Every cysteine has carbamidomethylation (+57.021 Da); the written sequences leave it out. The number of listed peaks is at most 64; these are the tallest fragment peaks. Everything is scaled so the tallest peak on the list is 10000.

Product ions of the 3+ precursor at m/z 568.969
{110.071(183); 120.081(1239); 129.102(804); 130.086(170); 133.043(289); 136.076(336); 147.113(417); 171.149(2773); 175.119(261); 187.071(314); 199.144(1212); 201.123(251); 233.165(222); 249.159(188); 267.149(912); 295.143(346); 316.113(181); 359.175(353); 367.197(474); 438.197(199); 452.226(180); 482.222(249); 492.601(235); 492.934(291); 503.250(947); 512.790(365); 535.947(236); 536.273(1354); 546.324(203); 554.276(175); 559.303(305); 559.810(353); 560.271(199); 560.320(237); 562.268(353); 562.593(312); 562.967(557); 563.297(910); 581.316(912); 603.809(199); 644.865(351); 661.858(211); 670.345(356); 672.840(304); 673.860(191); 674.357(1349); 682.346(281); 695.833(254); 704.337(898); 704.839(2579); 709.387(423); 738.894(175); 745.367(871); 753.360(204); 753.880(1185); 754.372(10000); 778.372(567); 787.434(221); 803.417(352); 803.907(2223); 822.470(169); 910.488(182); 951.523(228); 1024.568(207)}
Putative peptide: VVCWHTLKSLNGYK (confidence 0.90)
Elemental formula: C78H121N21O20S | Calculated monoisotopic mass: 1703.8817 Da | Bonds covered: 5 of 13
Ion assignments:
immonium H: 110.071
y1-H2O: 129.102
y1-NH3: 130.086
immonium C(cam): 133.043
immonium Y: 136.076
y1: 147.113
a2: 171.149
b2: 199.144
b3: 359.175
y3: 367.197
y13³⁺: 535.947
p-H2O³⁺: 562.967
p-NH3³⁺: 563.297
y11²⁺: 673.860
y12-NH3²⁺: 745.367
y12²⁺: 753.880
y13²⁺: 803.417

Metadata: Note that fragmentation was by HCD. Origin: chemical peptide synthesis.